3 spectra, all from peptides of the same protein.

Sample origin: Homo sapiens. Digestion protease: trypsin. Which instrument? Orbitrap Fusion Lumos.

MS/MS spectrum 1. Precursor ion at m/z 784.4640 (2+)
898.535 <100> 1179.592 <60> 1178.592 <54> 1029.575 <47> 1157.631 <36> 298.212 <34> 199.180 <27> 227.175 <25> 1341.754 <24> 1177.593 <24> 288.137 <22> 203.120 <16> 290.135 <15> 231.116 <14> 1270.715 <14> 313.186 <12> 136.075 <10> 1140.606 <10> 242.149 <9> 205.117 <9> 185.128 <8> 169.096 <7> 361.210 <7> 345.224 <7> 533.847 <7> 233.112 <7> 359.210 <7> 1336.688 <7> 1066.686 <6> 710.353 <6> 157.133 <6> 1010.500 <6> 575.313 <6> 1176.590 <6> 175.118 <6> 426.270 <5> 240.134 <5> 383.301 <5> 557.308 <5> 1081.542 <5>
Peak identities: 157.133 internal IA-CO | 175.118 y1 | 185.128 internal IA | 199.180 a2 | 227.175 b2 | 242.149 internal LQ | 298.212 b3 | 313.186 internal ALQ | 345.224 y3 | 426.270 internal IALQ | 557.308 y5-H2O | 575.313 y5 | 898.535 y8 | 1029.575 y9 | 1140.606 y10-NH3 | 1157.631 y10 | 1270.715 y11 | 1341.754 y12
Top hit: LIALQMPLLTEGIR [confident]

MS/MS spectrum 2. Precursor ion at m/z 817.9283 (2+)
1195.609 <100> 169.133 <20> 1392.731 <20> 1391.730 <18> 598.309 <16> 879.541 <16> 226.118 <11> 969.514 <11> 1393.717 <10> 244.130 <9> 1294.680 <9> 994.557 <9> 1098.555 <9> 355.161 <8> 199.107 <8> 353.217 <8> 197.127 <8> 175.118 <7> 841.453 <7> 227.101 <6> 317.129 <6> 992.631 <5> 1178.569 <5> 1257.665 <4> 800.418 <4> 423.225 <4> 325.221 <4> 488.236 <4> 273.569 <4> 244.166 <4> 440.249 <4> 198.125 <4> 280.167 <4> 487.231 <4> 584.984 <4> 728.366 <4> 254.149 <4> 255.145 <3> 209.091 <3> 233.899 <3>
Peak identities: 169.133 internal PV-CO | 175.118 y1 | 197.127 internal PV | 226.118 b2-H2O | 227.101 b2-NH3 | 244.130 b2 | 325.221 internal KPV | 355.161 internal PEQ | 423.225 b4-NH3 | 440.249 b4 | 598.309 y9(2+) | 728.366 y5 | 841.453 y6 | 969.514 y7 | 1098.555 y8 | 1195.609 y9 | 1294.680 y10 | 1391.730 y11 | 1392.731 y11 isotope
Top hit: DKPVPEQILNYYR [confident]

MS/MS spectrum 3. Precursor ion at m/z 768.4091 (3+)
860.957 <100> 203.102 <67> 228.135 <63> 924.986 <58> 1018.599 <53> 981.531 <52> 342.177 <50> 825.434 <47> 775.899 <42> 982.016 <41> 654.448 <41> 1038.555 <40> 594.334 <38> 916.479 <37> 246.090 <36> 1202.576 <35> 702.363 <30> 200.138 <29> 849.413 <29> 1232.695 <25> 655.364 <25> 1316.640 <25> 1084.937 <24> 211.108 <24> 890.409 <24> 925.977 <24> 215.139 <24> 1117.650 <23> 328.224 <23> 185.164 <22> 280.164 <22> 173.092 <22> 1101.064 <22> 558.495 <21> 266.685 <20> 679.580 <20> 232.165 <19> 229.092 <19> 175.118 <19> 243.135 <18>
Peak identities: 175.118 y1 | 200.138 a2 | 211.108 b2-NH3 | 228.135 b2 | 229.092 internal NN | 342.177 b3 | 594.334 y10(2+) | 654.448 y5 | 702.363 y12(2+) | 775.899 y13(2+) | 825.434 y14(2+) | 860.957 y15(2+) | 916.479 y16-NH3(2+) | 924.986 y16(2+) | 981.531 y17(2+) | 1038.555 y18(2+)
Top hit: LNNLQAVFTDLSSMDLIRPR [confident]

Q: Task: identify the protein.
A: Dedicator of cytokinesis protein 5 (DOCK5, Q9H7D0).